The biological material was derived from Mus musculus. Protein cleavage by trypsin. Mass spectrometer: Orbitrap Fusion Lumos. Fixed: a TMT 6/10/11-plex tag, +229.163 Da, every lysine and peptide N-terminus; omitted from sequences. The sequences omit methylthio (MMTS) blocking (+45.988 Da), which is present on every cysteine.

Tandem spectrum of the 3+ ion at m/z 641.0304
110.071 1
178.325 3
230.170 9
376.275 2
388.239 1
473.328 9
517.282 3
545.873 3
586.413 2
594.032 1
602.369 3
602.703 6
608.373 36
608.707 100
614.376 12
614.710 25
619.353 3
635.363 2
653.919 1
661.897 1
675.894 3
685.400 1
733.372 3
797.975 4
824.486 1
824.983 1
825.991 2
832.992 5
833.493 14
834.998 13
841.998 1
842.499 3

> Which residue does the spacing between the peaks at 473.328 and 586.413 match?
For a gap of 113.085, the match is leucine or isoleucine (L/I), with residue mass 113.084.

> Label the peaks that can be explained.
ion	m/z
whole tag	230.170
y1	376.275
b2	388.239
y2	473.328
b3	517.282
y5++	545.873
y3	586.413
precursor-H3PO4+++	608.373
b7-H3PO4++	619.353
y7-H3PO4++	653.919
b8-H3PO4++	675.894
b5-H3PO4	733.372

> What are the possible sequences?
GTEFS[Phospho]FKLPK
Confidence: 99%

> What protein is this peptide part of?
Periaxin (Prx, O55103), residues 746 to 755.

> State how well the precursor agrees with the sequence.
Calculated m/z 641.0316 implies an error of -1.9 ppm.

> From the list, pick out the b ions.
b2 and b3.

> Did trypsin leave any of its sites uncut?
1 found, after K7.